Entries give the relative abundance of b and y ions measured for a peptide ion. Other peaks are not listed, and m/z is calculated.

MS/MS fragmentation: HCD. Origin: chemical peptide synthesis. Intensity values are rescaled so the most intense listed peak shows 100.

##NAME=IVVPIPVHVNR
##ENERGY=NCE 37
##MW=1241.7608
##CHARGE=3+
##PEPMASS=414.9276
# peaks
175.119[9] "y(1)"
213.160[49] "b(2)"
263.148[36] "y(4)(2+)"
289.162[7] "y(2)"
312.682[7] "y(5)(2+)"
361.209[32] "y(6)(2+)"
388.230[18] "y(3)"
417.751[2] "y(7)(2+)"
525.289[41] "y(4)"
624.358[13] "y(5)"
721.410[100] "y(6)"
834.494[6] "y(7)"
931.547[8] "y(8)"

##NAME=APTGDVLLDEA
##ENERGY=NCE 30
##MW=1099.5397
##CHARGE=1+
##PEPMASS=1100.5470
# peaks
169.097[14] "b(2)"
219.098[2] "y(2)"
270.145[11] "b(3)"
327.166[9] "b(4)"
334.124[5] "y(3)"
442.193[71] "b(5)"
447.209[5] "y(4)"
541.262[100] "b(6)"
560.293[4] "y(5)"
654.346[85] "b(7)"
659.361[5] "y(6)"
767.430[27] "b(8)"
882.457[34] "b(9)"
1011.499[13] "b(10)"
1029.510[8] "y(10)"

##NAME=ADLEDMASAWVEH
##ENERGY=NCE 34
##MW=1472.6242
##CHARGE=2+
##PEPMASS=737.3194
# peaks
156.077[100] "y(1)"
187.071[15] "b(2)"
285.119[34] "y(2)"
300.155[20] "b(3)"
384.188[34] "y(3)"
429.198[9] "b(4)"
570.267[23] "y(4)"
641.304[13] "y(5)"
675.265[6] "b(6)"
728.336[29] "y(6)"
799.373[23] "y(7)"
930.414[9] "y(8)"
1045.441[24] "y(9)"
1174.483[11] "y(10)"

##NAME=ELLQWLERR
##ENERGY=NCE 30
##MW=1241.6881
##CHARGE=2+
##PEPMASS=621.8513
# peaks
175.119[78] "y(1)"
243.134[61] "b(2)"
331.220[86] "y(2)"
356.218[17] "b(3)"
380.217[4] "y(5)(2+)"
444.246[19] "y(6)(2+)"
460.263[4] "y(3)"
484.277[17] "b(4)"
500.788[36] "y(7)(2+)"
557.330[100] "y(8)(2+)"
573.347[10] "y(4)"
670.356[14] "b(5)"
759.426[14] "y(5)"
783.440[8] "b(6)"
887.485[11] "y(6)"
912.483[12] "b(7)"
1000.569[3] "y(7)"
1068.584[31] "b(8)"

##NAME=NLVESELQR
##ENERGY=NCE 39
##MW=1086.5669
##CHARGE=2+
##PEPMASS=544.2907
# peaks
175.119[34] "y(1)"
228.134[43] "b(2)"
303.178[7] "y(2)"
327.203[19] "b(3)"
416.262[26] "y(3)"
545.304[8] "y(4)"
632.336[59] "y(5)"
761.379[98] "y(6)"
860.447[100] "y(7)"
973.531[2] "y(8)"

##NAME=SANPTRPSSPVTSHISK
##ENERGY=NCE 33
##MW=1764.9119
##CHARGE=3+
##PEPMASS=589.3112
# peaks
147.113[4] "y(1)"
159.076[20] "b(2)"
234.145[8] "y(2)"
273.119[5] "b(3)"
336.687[2] "y(6)(2+)"
347.229[6] "y(3)"
434.748[10] "y(8)(2+)"
484.288[3] "y(4)"
498.249[2] "b(10)(2+)"
571.320[5] "y(5)"
627.321[2] "b(6)"
648.357[2] "y(12)(2+)"
672.367[17] "y(6)"
698.881[7] "y(13)(2+)"
747.407[100] "y(14)(2+)"
771.436[5] "y(7)"
804.429[36] "y(15)(2+)"
810.410[4] "b(16)(2+)"
811.406[1] "b(8)"
839.947[1] "y(16)(2+)"
868.489[5] "y(8)"
898.438[4] "b(9)"
1139.605[3] "y(11)"

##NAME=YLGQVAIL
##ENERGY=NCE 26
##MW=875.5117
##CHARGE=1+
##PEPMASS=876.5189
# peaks
245.186[3] "y(2)"
277.155[23] "b(2)"
334.176[13] "b(3)"
415.292[4] "y(4)"
462.235[52] "b(4)"
561.303[58] "b(5)"
600.372[3] "y(6)"
632.340[100] "b(6)"
745.424[66] "b(7)"

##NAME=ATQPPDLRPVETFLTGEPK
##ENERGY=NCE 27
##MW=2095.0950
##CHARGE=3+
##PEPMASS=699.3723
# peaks
173.092[3] "b(2)"
244.166[7] "y(2)"
301.151[2] "b(3)"
430.230[1] "y(4)"
531.277[2] "y(5)"
644.361[3] "y(6)"
687.375[1] "y(12)(2+)"
743.917[12] "y(13)(2+)"
801.430[3] "y(14)(2+)"
849.957[16] "y(15)(2+)"
892.477[1] "y(8)"
898.483[100] "y(16)(2+)"
962.512[6] "y(17)(2+)"

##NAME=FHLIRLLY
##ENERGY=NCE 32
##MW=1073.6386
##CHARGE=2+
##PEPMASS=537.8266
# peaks
182.081[6] "y(1)"
285.135[59] "b(2)"
295.165[1] "y(2)"
334.206[6] "b(5)(2+)"
390.748[8] "b(6)(2+)"
398.219[12] "b(3)"
408.249[1] "y(3)"
447.290[7] "b(7)(2+)"
464.292[55] "y(7)(2+)"
564.350[6] "y(4)"
667.404[2] "b(5)"
677.434[33] "y(5)"
780.488[3] "b(6)"
790.519[100] "y(6)"
893.572[3] "b(7)"
927.577[5] "y(7)"

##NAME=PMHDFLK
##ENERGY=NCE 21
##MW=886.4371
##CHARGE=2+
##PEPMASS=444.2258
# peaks
147.113[33] "y(1)"
229.101[37] "b(2)"
260.197[5] "y(2)"
314.631[2] "b(5)(2+)"
330.179[21] "y(5)(2+)"
366.159[7] "b(3)"
371.173[2] "b(6)(2+)"
395.699[16] "y(6)(2+)"
407.265[22] "y(3)"
481.186[21] "b(4)"
522.292[15] "y(4)"
628.255[15] "b(5)"
659.351[100] "y(5)"
741.339[31] "b(6)"
790.392[40] "y(6)"

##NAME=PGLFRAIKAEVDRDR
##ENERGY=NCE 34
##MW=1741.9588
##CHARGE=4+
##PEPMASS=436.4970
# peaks
155.081[4] "b(2)"
175.119[12] "y(1)"
223.627[10] "y(3)(2+)"
290.146[1] "y(2)"
330.675[8] "y(5)(2+)"
430.715[4] "y(7)(2+)"
492.607[7] "y(12)(3+)"
494.762[4] "y(8)(2+)"
530.302[14] "y(13)(3+)"
549.309[100] "y(14)(3+)"
551.304[2] "y(9)(2+)"
586.823[4] "y(10)(2+)"

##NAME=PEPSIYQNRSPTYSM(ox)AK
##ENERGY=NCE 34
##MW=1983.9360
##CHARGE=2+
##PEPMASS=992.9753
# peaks
147.113[16] "y(1)"
218.150[40] "y(2)"
227.103[85] "b(2)"
324.155[9] "b(3)"
365.185[15] "y(3)"
411.187[20] "b(4)"
452.217[24] "y(4)"
524.271[11] "b(5)"
615.281[11] "y(5)"
767.370[4] "b(13)(2+)"
787.885[4] "y(13)(2+)"
810.886[5] "b(14)(2+)"
813.381[11] "y(7)"
815.393[5] "b(7)"
879.928[100] "y(15)(2+)"
884.404[5] "b(15)(2+)"
900.413[7] "y(8)"
929.436[5] "b(8)"
944.449[5] "y(16)(2+)"
1085.537[11] "b(9)"
1170.557[5] "y(10)"
1172.569[5] "b(10)"
1298.616[11] "y(11)"
1370.670[5] "b(12)"
1461.679[18] "y(12)"
1758.848[9] "y(15)"

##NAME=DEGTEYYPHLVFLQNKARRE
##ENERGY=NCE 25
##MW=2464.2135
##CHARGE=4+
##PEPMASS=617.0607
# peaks
148.060[11] "y(1)"
245.077[37] "b(2)"
302.098[6] "b(3)"
403.146[4] "b(4)"
504.292[4] "y(12)(3+)"
536.642[14] "y(13)(3+)"
590.997[12] "y(14)(3+)"
630.862[4] "y(10)(2+)"
645.351[22] "y(15)(3+)"
687.404[3] "y(11)(2+)"
688.366[24] "y(16)(3+)"
722.048[12] "y(17)(3+)"
741.055[100] "y(18)(3+)"
804.460[38] "y(13)(2+)"
885.992[10] "y(14)(2+)"
901.496[2] "y(7)"
967.523[7] "y(15)(2+)"
1032.045[4] "y(16)(2+)"